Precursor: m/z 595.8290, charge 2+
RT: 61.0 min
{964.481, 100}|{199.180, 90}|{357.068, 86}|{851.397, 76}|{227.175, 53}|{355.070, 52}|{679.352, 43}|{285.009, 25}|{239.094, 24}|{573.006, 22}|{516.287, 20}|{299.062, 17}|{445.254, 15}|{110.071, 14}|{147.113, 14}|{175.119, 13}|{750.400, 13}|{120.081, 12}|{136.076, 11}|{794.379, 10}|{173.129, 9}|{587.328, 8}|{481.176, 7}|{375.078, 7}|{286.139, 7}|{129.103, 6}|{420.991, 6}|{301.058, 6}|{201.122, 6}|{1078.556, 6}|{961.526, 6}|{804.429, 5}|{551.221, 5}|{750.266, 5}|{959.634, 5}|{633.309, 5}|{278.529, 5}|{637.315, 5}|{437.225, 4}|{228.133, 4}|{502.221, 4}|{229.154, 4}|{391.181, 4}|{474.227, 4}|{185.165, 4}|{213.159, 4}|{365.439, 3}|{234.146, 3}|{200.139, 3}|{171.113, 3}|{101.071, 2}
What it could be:
  LILGDYAGNVR [very high, 99%]
Mods: none | Molecular formula: C53H87N15O16 | Calculated mass: 1189.6455 Da | Error: -1.7 ppm | Matched intensity: 51% | Bonds covered: 7 of 10 | Protein match: WD repeat-containing protein on Y chromosome (WDY, B4F7L9) | Organism: Drosophila melanogaster | Neutral mass: 1189.643 Da | Order not fixed by the main ion series: G8-V10
Annotation:
ion	m/z
immonium Y	136.076
LG internal	171.113
y(1)	175.119
a(2)	199.180
b(2)	227.175
LGD internal	286.139
y(4)	445.254
y(9)-NH3²⁺	474.227
y(5)	516.287
y(6)	679.352
y(7)	794.379
y(8)	851.397
y(9)	964.481

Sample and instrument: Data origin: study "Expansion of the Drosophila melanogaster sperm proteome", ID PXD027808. The biological material was derived from Drosophila melanogaster. Sample details: strain: w1118; material: sperm from seminal vesicles; time: 7 days old; medium: cornmeal medium. The enzyme used for digestion was trypsin. Data were collected on Q Exactive.